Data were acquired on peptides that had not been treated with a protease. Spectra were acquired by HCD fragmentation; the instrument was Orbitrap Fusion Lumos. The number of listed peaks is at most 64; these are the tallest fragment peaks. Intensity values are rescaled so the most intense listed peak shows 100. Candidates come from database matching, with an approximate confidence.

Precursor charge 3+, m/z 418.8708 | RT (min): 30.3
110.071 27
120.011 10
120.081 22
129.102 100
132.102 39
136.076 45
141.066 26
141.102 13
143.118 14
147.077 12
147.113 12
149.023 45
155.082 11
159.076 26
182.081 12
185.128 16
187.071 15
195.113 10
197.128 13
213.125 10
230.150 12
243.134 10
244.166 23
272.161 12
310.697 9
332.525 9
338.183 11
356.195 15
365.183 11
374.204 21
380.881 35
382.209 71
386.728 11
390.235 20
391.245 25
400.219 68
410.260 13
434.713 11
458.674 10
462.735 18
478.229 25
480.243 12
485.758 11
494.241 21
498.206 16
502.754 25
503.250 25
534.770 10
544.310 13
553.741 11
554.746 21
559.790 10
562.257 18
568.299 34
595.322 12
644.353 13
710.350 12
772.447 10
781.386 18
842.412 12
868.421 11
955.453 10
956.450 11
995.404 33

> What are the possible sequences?
GELSSADEKRY (confidence 0.99)

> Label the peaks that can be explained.
imm(Y) (136.076), a2 (159.076), y1 (182.081), b2 (187.071), a3 (272.161), y2 (338.183), y7++ (434.713), y8++ (478.229), y9++ (534.770), y4 (595.322), y5 (710.350), y6 (781.386), y7 (868.421), y8 (955.453), y8 isotope (956.450)

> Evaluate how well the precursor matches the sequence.
Since the calculated m/z is 418.8702, the error works out to +1.4 ppm.

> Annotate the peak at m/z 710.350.
Identity of m/z 710.350: y5 - the last 5 residues (DEKRY), charge 1+.